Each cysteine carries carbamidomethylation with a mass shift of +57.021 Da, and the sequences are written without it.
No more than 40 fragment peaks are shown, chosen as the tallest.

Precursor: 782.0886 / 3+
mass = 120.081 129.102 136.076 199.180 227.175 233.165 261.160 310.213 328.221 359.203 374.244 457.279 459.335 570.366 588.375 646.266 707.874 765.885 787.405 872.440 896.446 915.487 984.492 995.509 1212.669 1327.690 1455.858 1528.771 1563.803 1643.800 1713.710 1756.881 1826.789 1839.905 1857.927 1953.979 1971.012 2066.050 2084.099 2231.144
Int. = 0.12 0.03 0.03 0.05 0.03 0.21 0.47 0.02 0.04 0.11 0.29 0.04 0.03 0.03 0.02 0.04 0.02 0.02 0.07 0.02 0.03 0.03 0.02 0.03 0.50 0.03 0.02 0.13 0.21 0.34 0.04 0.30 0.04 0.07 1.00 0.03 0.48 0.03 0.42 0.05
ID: IFLITLDNSDPSLKSGNGIPSR - secure, 99%
PTMs: none
Calculated mass: 2343.2434 Da
Precursor error: +0.2 ppm
Share of listed intensity explained: 87%
Bond coverage: 11 of 21
Taxon: Homo sapiens
Measured neutral mass: 2343.244 Da
Peaks accounted for:
359.203  y3
787.405  y8
1212.669  y12
1327.690  y13
707.874  y14(2+)
1528.771  y15
1643.800  y16
1756.881  y17
1857.927  y18
1971.012  y19
2084.099  y20
261.160  b2
374.244  b3
588.375  b5
1839.905  y18-H2O
1953.979  y19-NH3
570.366  b5-H2O
233.165  a2
199.180  int LI-CO
227.175  int LI
310.213  int LIT-H2O
328.221  int LIT
120.081  imm(F)

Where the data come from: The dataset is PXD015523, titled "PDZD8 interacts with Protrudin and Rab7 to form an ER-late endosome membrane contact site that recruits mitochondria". The origin of the sample is Homo sapiens. The study identifies interaction partners of the ER protein PDZD8 and of Protrudin (ZFYVE27) to characterise an ER–late endosome membrane contact site. Endogenous proteins were immunoprecipitated from crosslinked HCT116 cells with anti-PDZD8 or anti-Protrudin antibodies, or without antibody as control, in three biological replicates each, and analysed by label-free mass spectrometry. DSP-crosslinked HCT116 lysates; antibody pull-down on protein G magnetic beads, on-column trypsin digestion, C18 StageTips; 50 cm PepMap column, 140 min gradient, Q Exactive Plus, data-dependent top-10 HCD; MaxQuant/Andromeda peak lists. Sample details: strain: HCT116; material: cells; treatment: DSP crosslinking; extract: immunoprecipitation, on-bead tryptic digest. The proteins were cleaved with trypsin. Mass spectrometer used: Q Exactive Plus. These are deconvoluted peaks, so an ion of higher charge, the precursor included, can appear at its 1+ m/z.